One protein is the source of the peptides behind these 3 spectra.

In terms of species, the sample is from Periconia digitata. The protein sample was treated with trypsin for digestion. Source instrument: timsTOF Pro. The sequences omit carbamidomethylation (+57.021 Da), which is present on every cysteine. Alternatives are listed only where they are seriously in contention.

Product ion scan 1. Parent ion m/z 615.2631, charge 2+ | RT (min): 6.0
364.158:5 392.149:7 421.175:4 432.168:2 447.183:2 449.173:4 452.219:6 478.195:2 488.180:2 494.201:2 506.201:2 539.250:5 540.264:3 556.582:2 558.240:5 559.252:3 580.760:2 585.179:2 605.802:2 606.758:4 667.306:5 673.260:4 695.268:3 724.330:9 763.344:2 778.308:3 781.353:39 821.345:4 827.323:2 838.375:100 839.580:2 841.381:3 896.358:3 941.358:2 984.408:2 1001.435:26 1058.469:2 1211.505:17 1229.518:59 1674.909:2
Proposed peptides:
  GGGGYGGGQSYGGR, near certain
Matched peaks: 838.375 (y9); 1229.518 (p); 781.353 (y8); 1001.435 (y10); 724.330 (y7); 392.149 (b5); 452.219 (y4); 667.306 (y6); 558.240 (y12²⁺); 539.250 (y5); 364.158 (a5); 673.260 (b9-H2O); 821.345 (y9-NH3); 606.758 (p-NH3²⁺); 449.173 (b6); 778.308 (b10); 488.180 (b7-H2O); 984.408 (y10-NH3); 941.358 (b11); 1058.469 (y11); 506.201 (b7); 763.344 (y8-H2O)

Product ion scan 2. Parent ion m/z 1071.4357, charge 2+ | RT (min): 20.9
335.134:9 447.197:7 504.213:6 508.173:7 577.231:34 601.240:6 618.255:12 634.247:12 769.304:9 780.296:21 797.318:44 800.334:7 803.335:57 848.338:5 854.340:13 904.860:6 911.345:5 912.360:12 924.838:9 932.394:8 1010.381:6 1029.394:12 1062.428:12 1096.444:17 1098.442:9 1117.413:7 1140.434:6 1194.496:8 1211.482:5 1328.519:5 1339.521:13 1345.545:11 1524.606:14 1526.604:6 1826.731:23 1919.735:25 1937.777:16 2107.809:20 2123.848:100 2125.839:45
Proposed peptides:
  GGYGGGQGYGGGQDQGQNGGGQW, near certain
Matched peaks: 803.335 (y8); 797.318 (b9); 577.231 (b7); 1919.735 (b22-H2O); 780.296 (b9-NH3); 1096.444 (b13); 1937.777 (b22); 1524.606 (b17); 854.340 (b10); 1339.521 (b15); 618.255 (y6); 1062.428 (p-H2O²⁺); 1029.394 (y10-NH3); 634.247 (b8); 1345.545 (y14); 335.134 (b4); 447.197 (y4); 504.213 (y5); 601.240 (y6-NH3); 1211.482 (b14); 1328.519 (y14-NH3)

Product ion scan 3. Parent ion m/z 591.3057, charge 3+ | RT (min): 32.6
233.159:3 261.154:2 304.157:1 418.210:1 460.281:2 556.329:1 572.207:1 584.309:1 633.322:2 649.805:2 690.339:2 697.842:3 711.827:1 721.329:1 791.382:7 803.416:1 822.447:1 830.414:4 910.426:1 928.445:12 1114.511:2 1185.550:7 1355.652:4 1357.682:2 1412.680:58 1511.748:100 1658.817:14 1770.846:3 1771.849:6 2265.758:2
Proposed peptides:
  LFVGGLAWHTDDATLR, near certain
Matched peaks: 1511.748 (y14); 1412.680 (y13); 1658.817 (y15); 928.445 (y8); 1185.550 (y10); 791.382 (y7); 1355.652 (y12); 697.842 (y13-H2O²⁺); 233.159 (a2); 1114.511 (y9); 460.281 (y4); 261.154 (b2); 690.339 (y6); 910.426 (y8-H2O)

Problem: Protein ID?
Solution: RRM domain-containing protein (PDIGIT_LOCUS2081, A0A9W4U7F3).

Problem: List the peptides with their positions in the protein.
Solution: LFVGGLAWHTDDATLR (4-19), GGGGYGGGQSYGGR (102-115), GGYGGGQGYGGGQDQGQNGGGQW (140-162).

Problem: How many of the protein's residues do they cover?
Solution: The covered part amounts to 53 of 162 residues (33%).